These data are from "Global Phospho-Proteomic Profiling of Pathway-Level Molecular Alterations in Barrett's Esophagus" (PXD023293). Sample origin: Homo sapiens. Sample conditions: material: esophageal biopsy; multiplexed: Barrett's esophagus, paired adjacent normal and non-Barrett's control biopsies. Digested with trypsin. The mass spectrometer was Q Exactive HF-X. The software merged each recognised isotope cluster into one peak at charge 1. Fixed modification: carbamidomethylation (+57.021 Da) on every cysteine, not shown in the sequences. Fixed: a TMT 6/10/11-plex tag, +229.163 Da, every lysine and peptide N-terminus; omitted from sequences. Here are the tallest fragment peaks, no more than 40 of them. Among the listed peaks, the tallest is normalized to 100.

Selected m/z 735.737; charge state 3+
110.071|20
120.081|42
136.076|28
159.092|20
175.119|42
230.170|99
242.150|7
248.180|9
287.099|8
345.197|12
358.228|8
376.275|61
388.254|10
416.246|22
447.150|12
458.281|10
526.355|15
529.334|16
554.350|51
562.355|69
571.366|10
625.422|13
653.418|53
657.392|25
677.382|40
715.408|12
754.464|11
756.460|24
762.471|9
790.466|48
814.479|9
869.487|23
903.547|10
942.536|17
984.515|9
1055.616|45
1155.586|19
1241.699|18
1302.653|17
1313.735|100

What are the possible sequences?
{"AGPVVTDN(+0.98)GNFILDWK": "95%"}

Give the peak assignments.
120.081 imm(F)
159.092 imm(W)
230.170 whole tag
287.099 N(+0.98)GN internal
358.228 b(2)
376.275 y(1)
526.355 a(4)
554.350 b(4)
562.355 y(2)
625.422 a(5)
653.418 b(5)
677.382 y(3)
754.464 b(6)
790.466 y(4)
869.487 b(7)
903.547 y(5)
984.515 b(8)
1155.586 b(10)
1302.653 b(11)

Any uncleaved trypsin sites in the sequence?
The peptide contains none.

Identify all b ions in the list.
b2, b4, b5, b6, b7, b8, b10 and b11.